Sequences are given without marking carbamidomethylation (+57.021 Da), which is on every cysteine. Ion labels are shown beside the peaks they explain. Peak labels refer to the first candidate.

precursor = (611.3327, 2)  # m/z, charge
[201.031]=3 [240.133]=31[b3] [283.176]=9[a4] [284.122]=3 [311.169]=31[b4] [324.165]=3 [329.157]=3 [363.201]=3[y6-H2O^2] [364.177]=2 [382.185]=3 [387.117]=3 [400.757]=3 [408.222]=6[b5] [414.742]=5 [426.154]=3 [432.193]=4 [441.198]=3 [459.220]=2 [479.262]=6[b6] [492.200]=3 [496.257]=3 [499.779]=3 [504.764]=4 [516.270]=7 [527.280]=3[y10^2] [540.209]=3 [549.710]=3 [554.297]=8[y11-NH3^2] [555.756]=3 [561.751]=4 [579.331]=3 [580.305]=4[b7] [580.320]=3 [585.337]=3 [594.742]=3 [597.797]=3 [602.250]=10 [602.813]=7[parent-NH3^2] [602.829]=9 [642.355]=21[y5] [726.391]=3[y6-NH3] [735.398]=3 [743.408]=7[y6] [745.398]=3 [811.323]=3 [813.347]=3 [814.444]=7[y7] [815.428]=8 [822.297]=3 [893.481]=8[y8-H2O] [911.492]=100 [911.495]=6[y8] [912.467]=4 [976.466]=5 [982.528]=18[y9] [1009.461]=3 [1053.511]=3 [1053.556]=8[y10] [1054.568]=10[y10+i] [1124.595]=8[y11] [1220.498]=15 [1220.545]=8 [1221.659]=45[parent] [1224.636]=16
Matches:
  PAAAPATPEIQR	confident
Modified residues: none; Mass error: -0.4 ppm; Cleavages seen: 7 of 11; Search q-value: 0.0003; Precursor neutral mass: 1220.651 Da; Order taken from the database: P8-R12

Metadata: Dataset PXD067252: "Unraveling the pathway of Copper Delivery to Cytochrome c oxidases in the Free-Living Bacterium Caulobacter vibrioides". The biological source of the sample is Caulobacter vibrioides NA1000. Conditions of this sample: strain: NA1000; material: whole cells. Protease: trypsin. Source instrument: timsTOF Pro.